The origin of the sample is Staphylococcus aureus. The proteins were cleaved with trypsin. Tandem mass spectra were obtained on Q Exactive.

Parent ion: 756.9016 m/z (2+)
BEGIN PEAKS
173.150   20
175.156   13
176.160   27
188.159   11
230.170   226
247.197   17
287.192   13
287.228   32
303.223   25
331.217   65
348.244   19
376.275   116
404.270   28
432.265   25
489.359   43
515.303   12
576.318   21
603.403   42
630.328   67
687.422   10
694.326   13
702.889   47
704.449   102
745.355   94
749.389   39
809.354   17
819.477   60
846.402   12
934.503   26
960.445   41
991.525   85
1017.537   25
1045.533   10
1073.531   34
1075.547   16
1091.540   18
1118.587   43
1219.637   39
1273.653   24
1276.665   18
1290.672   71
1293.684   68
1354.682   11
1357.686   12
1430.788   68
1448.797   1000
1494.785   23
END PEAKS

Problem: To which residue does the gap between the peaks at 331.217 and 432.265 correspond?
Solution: A difference of 101.048 is observed; it matches threonine (T), residue mass 101.048.

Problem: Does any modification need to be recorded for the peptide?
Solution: Yes, as follows: a TMT 6/10/11-plex tag on the N-terminus, oxidation on M3 and a TMT 6/10/11-plex tag on K9.

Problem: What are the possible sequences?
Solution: [TMT6plex]-TTM[Oxidation]DDTNLK[TMT6plex]
Estimated confidence: secure
Alternative assignments: none

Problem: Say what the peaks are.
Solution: 230.170 = tag ion; 303.223 = a1; 331.217 = b1; 376.275 = y1; 404.270 = a2; 432.265 = b2; 489.359 = y2; 515.303 = b3-64; 603.403 = y3; 630.328 = b4-64; 687.422 = y4-17; 694.326 = b4; 704.449 = y4; 745.355 = b5-64; 809.354 = b5; 819.477 = y5; 846.402 = b6-64; 934.503 = y6; 960.445 = b7-64; 1017.537 = y7-64; 1073.531 = b8-64; 1118.587 = y8-64

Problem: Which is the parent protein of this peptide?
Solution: Methionyl-tRNA formyltransferase (fmt, P64136), residues 235 to 243.

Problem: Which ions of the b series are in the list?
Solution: b1, b2, b4 and b5.